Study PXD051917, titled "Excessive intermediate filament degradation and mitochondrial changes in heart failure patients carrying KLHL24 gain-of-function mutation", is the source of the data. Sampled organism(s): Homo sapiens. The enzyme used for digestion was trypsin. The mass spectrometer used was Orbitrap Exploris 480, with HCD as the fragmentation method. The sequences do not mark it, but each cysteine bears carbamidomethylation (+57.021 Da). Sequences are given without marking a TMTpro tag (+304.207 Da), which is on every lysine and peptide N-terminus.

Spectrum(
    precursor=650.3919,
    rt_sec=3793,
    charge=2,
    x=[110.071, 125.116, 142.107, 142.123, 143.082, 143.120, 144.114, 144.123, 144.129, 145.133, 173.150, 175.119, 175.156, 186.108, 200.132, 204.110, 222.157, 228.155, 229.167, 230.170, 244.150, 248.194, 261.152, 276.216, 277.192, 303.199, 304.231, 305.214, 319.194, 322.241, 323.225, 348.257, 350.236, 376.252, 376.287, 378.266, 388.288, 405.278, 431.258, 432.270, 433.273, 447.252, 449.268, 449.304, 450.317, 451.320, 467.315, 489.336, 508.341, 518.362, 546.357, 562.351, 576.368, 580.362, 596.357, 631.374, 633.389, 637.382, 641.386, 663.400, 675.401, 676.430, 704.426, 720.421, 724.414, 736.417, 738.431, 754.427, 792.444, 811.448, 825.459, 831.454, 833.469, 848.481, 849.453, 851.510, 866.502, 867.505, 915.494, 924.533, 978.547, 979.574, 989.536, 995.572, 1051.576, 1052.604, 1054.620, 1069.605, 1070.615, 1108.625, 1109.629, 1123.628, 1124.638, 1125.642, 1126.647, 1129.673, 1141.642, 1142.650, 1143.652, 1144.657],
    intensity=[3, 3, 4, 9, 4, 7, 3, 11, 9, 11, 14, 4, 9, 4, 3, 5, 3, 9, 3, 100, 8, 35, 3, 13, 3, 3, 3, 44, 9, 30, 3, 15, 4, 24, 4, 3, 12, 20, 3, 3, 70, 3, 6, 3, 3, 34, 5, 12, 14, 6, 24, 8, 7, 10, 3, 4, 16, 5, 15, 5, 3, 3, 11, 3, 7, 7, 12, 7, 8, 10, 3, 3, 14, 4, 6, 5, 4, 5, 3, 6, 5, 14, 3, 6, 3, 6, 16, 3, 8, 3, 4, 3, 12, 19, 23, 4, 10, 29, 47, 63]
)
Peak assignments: 451.32 = y1, 508.34 = y2, 637.38 = y3, 724.41 = y4, 811.45 = y5, 924.53 = y6, 376.25 = b1, 489.34 = b2, 576.37 = b3, 663.40 = b4, 792.44 = b5, 831.45 = b6-H2O, 348.26 = a1, 641.39 = parent-H2O++, 305.21 = intact tag
Leading candidate: ALSSEGK [0.50] / AISSGEK [0.30]
The evidence is split between these peptides.